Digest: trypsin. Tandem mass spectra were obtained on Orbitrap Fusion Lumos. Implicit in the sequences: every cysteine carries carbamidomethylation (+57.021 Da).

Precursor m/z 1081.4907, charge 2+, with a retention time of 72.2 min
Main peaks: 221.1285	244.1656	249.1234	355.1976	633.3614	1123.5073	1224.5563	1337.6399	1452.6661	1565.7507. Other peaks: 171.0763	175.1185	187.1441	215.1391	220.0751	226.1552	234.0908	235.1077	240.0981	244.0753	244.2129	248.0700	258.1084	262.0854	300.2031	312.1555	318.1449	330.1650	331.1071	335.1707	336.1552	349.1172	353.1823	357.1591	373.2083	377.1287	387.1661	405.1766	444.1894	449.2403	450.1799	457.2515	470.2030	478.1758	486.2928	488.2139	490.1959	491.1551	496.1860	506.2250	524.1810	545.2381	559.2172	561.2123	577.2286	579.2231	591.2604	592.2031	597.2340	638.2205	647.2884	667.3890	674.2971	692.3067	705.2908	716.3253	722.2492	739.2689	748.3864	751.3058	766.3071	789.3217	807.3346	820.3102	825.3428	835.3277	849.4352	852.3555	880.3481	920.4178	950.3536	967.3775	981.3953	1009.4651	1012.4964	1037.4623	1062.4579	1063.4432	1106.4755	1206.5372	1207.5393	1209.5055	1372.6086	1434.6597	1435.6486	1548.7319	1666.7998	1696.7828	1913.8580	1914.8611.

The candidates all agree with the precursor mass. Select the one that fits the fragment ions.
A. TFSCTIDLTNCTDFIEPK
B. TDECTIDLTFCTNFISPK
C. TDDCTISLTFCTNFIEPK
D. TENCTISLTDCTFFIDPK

Answer: A

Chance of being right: 0.99
Peak labels: y2+ = 244.1656, y3+ = 373.2083, y4+ = 486.2928, y5+ = 633.3614, y6+ = 748.3864, y7+ = 849.4352, y8+ = 1009.4651, y9+ = 1123.5073, y10+ = 1224.5563, y11+ = 1337.6399, y12+ = 1452.6661, y13+ = 1565.7507, y14+ = 1666.7998, y16+ = 1913.8580, b2+ = 249.1234, b3+ = 336.1552, b4+ = 496.1860, b5+ = 597.2340, b7+ = 825.3428, y2-H2O+ = 226.1552, y3-H2O+ = 355.1976, y9-NH3+ = 1106.4755, y10-H2O+ = 1206.5372, y10-NH3+ = 1207.5393, y12-H2O+ = 1434.6597, y12-NH3+ = 1435.6486, y13-NH3+ = 1548.7319, b3-H2O+ = 318.1449, b4-H2O+ = 478.1758, b5-H2O+ = 579.2231, b6-H2O+ = 692.3067, b7-H2O+ = 807.3346, b8-H2O+ = 920.4178, a2+ = 221.1285, int TI-CO = 187.1441, int TI = 215.1391, int SC-CO = 220.0751, int CT-CO = 234.0908, int FS = 235.1077, int CT-H2O = 244.0753, int SC = 248.0700, int CT = 262.0854, int TID-H2O = 312.1555, int TID = 330.1650, int SCT-H2O = 331.1071, int SCT = 349.1172, int CTID = 490.1959, int NCTD = 491.1551, int CTDF = 524.1810, y16+ isotope = 1914.8611